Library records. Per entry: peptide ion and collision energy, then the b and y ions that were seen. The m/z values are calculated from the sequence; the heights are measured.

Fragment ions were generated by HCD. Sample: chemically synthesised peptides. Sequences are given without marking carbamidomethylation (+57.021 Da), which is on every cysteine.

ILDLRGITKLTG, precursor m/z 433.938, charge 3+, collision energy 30
177.087 47 y2+
227.175 14 b2+
290.171 11 y3+
342.202 2 b3+
418.266 5 y4+
423.264 3 y8++
479.806 86 y9++
505.821 36 b9++
519.314 5 y5+
537.319 88 y10++
593.861 100 y11++
668.409 10 b6+
689.419 2 y7+
1010.636 7 b9+

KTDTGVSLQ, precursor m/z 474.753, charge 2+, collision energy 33
147.076 100 y1+
230.150 2 b2+
260.160 12 y2+
345.177 8 b3+
347.193 3 y3+
446.225 5 b4+
503.246 7 b5+
602.314 16 b6+
689.346 22 b7+
802.430 13 b8+

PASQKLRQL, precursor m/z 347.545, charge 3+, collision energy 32
132.102 11 y1+
169.097 32 b2+
256.129 20 b3+
260.160 6 y2+
329.224 7 y5++
384.188 5 b4+
391.238 5 b7++
416.262 77 y3+
436.769 13 y7++
472.288 9 y8++
529.346 100 y4+
657.441 65 y5+
785.499 13 y6+
872.531 5 y7+

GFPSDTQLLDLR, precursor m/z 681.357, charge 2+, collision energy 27
175.119 1 y1+
205.097 2 b2+
288.203 13 y2+
403.230 3 y3+
516.314 3 y4+
579.312 100 y10++
629.398 4 y5+
757.457 3 y6+
858.504 4 y7+
973.531 6 y8+
1060.563 9 y9+
1157.616 12 y10+

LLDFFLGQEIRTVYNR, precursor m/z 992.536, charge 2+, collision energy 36
175.119 34 y1+
227.175 14 b2+
289.162 3 y2+
342.202 42 b3+
452.225 3 y3+
489.271 14 b4+
551.294 4 y4+
589.817 3 y9++
618.328 11 y10++
636.339 10 b5+
652.341 12 y5+
674.870 4 y11++
748.404 5 y12++
821.939 100 y13++
879.452 10 y14++
1332.731 10 b11+

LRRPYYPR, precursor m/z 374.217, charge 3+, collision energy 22
136.589 4 y2++
175.119 15 y1+
213.650 100 b3++
218.121 2 y3++
270.192 4 b2+
272.172 72 y2+
343.708 7 b5++
348.179 42 y5++
425.240 65 b6++
426.230 41 y6++
426.294 12 b3+
435.235 50 y3+
473.767 13 b7++
598.298 10 y4+
695.351 45 y5+

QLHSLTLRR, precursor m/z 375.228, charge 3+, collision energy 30
175.119 45 y1+
222.656 2 y3++
242.150 1 b2+
273.180 5 y4++
290.166 1 b5++
329.722 11 y5++
331.220 1 y2+
373.238 100 y6++
441.767 90 y7++
444.304 3 y3+
475.283 2 b8++
498.309 13 y8++
545.352 5 y4+
658.436 2 y5+
745.468 4 y6+

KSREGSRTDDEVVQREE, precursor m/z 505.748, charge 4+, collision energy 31
148.060 11 y1+
281.135 2 y4++
330.669 8 y5++
378.183 9 b10+++
421.197 13 b11+++
433.204 10 y3+
454.220 3 b12+++
509.257 3 b9++
561.263 55 y4+
566.771 82 b10++
581.963 6 b15+++
624.977 21 b16+++
631.292 100 b11++
660.331 47 y5+
680.826 48 b12++
730.360 3 b13++
759.400 3 y6+
888.442 2 y7+

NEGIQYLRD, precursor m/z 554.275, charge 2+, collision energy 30
134.045 26 y1+
244.093 48 b2+
301.114 28 b3+
403.230 12 y3+
566.293 20 y4+
694.352 68 y5+
807.436 16 y6+
864.457 100 y7+

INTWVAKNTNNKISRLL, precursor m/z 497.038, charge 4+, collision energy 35
132.102 35 y1+
228.134 17 b2+
245.186 6 y2+
329.182 6 b3+
365.253 7 y6++
401.287 5 y3+
422.274 5 y7++
434.261 3 y11+++
457.940 3 y12+++
479.296 4 y8++
488.319 72 y4+
490.963 6 y13+++
529.819 8 y9++
552.990 13 y14+++
580.988 5 b15+++
586.672 11 y15+++
586.841 28 y10++
601.403 86 y5+
618.683 11 b16+++
624.687 14 y16+++
650.888 35 y11++
686.407 100 y12++
729.498 16 y6+
735.941 88 y13++
749.412 4 b13++
828.981 29 y14++
843.541 12 y7+
957.584 8 y8+
1058.632 11 y9+
1172.675 20 y10+
1371.807 4 y12+

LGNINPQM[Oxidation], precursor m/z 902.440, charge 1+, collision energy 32
166.053 2 y1+
285.156 12 b3+
294.112 9 y2+
391.165 100 y3+
398.240 3 b4+
505.208 11 y4+
512.283 5 b5+
609.336 2 b6+
737.394 1 b7+

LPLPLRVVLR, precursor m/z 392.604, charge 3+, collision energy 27
175.119 3 y1+
211.144 8 b2+
426.793 73 y7++
483.335 31 y8++
531.861 100 y9++

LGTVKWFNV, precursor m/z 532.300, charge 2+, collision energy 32
118.086 97 y1+
171.113 61 b2+
232.129 84 y2+
272.160 55 b3+
371.229 27 b4+
685.403 53 b6+
693.372 100 y5+
792.440 43 y6+
832.472 73 b7+
893.488 36 y7+
946.515 61 b8+
950.509 73 y8+

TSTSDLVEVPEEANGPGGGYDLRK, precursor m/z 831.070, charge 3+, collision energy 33
147.113 6 y1+
189.087 24 b2+
303.214 4 y2+
416.298 57 y3+
481.756 13 y9++
492.194 10 b5+
510.267 5 y10++
531.325 4 y4+
567.289 8 y11++
605.278 5 b6+
667.328 6 y13++
751.410 11 y6+
780.376 100 y15++
808.431 9 y7+
829.910 14 y16++
865.453 13 y8+
894.432 5 y17++
943.966 11 y18++
962.505 39 y9+
1019.527 44 y10+
1133.570 25 y11+
1204.607 20 y12+
1333.650 14 y13+
1462.692 7 y14+
1559.745 47 y15+